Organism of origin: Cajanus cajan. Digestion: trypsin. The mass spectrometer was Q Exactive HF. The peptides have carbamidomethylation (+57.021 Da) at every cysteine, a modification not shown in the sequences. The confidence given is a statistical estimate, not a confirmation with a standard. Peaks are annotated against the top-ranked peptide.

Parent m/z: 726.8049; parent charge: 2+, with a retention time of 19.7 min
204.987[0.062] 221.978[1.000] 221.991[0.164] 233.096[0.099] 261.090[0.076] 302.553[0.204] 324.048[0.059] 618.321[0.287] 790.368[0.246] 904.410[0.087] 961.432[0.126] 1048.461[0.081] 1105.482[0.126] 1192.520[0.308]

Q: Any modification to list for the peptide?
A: No modification to report.

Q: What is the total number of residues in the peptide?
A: Residues: 14.

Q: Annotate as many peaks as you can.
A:
ion	m/z
y5	618.32
y7 +GD	790.37
y8 +N	904.41
y9 +G	961.43
y10 +S	1048.46
y11 +G	1105.48
y12 +S	1192.52
b2 +ME	261.09
a2	233.10

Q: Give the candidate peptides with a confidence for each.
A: MESGSGNGDSEVQR [0.99]

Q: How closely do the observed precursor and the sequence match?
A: We calculate m/z 726.8046, so the error is +0.4 ppm.

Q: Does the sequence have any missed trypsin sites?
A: Missed cleavages: none.

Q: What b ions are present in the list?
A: b2.